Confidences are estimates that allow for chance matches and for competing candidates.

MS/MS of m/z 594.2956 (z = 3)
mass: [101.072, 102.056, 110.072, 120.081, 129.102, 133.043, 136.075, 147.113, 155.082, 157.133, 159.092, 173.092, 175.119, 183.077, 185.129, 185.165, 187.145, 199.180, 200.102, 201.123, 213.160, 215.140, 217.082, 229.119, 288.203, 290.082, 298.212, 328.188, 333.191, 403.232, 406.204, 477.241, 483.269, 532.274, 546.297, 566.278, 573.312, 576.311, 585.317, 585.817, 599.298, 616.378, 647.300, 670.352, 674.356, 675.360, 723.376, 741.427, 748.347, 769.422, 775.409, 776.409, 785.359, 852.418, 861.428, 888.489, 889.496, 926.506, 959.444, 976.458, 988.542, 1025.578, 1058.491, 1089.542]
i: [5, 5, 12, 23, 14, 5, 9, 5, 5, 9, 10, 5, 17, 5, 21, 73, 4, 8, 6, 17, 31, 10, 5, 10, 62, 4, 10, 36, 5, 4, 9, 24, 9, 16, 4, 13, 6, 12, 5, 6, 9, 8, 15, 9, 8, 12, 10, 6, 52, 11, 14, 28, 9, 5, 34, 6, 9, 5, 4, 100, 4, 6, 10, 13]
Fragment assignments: 175.119 = y_1; 406.204 = y_4; 477.241 = y_5; 576.311 = y_6; 723.376 = y_7; 852.418 = y_8; 670.352 = b_6; 769.422 = b_7; 1058.491 = b_9; 647.300 = y_12-18(2+); 183.077 = b_2-18; 173.092 = a_2; 741.427 = a_7; 102.056 = imm E; 120.081 = imm F; 133.043 = imm C(cam)
Putative peptide: AERLEAVC[Carbamidomethyl]EFVASGSR - firm, 99%
Precursor mass error: +4.3 ppm
Matched intensity: 18%
Backbone bonds with an ion: 8 of 15
Source protein: Staphylococcal nuclease domain-containing protein 1 (DPMN_051193, A0A9D4CJC2)
Probably co-isolated: VLDITDEDIR (2+, m/z 594.81): 213.160 = b_2; 288.203 = y_2; 328.188 = b_3; 403.232 = y_3; 532.274 = y_4; 748.347 = y_6; 861.428 = y_7; 976.458 = y_8; 1089.542 = y_9

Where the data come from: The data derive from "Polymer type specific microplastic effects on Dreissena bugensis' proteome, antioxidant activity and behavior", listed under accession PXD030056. Source organism: Dreissena rostriformis bugensis. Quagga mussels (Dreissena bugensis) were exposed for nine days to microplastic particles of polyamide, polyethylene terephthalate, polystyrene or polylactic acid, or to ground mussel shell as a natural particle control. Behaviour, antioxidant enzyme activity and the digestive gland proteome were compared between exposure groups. Sample details: material: digestive gland. Digestion of the proteins employed trypsin. Analysis was carried out on Q Exactive HF-X.